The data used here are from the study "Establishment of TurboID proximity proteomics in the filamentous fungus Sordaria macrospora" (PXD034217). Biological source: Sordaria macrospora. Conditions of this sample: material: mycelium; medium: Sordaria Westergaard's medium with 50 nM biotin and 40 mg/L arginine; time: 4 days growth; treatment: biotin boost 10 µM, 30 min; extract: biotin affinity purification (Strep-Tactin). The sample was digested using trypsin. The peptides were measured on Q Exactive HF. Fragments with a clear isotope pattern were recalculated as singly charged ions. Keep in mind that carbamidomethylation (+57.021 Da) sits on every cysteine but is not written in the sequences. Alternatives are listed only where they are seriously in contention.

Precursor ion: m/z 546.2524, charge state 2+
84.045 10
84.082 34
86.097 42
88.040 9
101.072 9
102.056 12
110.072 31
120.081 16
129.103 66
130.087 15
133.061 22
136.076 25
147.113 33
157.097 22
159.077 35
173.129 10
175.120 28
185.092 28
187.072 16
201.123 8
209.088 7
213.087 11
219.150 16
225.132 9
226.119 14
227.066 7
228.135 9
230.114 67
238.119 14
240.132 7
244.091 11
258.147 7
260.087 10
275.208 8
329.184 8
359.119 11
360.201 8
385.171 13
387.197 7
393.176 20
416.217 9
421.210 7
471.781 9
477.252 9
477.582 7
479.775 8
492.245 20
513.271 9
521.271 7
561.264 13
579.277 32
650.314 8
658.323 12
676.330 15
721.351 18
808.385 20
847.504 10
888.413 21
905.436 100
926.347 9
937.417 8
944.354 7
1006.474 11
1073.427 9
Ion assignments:
133.061,y1 +N
230.114,y2 +P
393.176,y3 +Y
521.271,y4 +K
650.314,y5 +E
721.351,y6 +A
808.385,y7 +S
905.436,y8 +P
187.072,b2 +DA
213.087,y2-17
888.413,y8-17
88.040,a1
159.077,a2
329.184,internal AEK
385.171,internal PSAE
416.217,internal SAEK
421.210,internal EKY
492.245,internal AEKY
676.330,internal PSAEKY
84.045,Imm-E-18
84.082,Imm-K-17
102.056,Imm-E
136.076,Imm-Y
Top hit: DAPSAEKYPN
P(correct): 0.99
Modifications: none
Formula: C47H70N12O18
Monoisotopic mass: 1090.4931 Da
Cleavages seen: 8 of 9
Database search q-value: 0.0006
Observed mass: 1090.490 Da
Order not shown by the fragments: D1-A2